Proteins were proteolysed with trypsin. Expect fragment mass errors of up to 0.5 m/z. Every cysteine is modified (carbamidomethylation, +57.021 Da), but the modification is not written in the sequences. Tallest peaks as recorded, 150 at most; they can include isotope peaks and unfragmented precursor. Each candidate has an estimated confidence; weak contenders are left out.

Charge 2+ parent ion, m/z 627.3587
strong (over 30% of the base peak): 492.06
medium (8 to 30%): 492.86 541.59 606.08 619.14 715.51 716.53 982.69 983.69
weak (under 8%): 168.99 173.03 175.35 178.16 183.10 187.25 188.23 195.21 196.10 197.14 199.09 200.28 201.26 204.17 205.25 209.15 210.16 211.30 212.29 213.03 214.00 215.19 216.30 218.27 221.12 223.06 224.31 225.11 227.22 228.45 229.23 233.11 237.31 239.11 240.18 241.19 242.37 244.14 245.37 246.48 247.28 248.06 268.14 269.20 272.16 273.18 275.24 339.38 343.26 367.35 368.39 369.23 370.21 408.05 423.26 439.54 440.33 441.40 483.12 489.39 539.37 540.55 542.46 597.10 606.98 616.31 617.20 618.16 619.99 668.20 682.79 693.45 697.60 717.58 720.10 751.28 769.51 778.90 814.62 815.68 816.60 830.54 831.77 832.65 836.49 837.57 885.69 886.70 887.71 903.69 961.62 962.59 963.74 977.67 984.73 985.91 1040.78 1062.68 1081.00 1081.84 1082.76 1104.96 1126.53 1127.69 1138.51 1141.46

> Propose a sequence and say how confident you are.
[+43.0058]-EVPAVPETLKK
Estimated probability: 90%

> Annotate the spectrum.
b2	272.16
b4	440.33
b4+i	441.40
y9(2+)	492.06
b5	539.37
b5+i	540.55
y10(2+)	541.59
prec-NH3(2+)	619.14
y6	715.51
y6+i	716.53
y7	814.62
y7+i	815.68
y8	885.69
y8+i	886.70
y9	982.69
y9+i	983.69

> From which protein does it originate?
Large ribosomal subunit protein uL30 (RPL7, P18124, Homo sapiens), residues 10 to 20.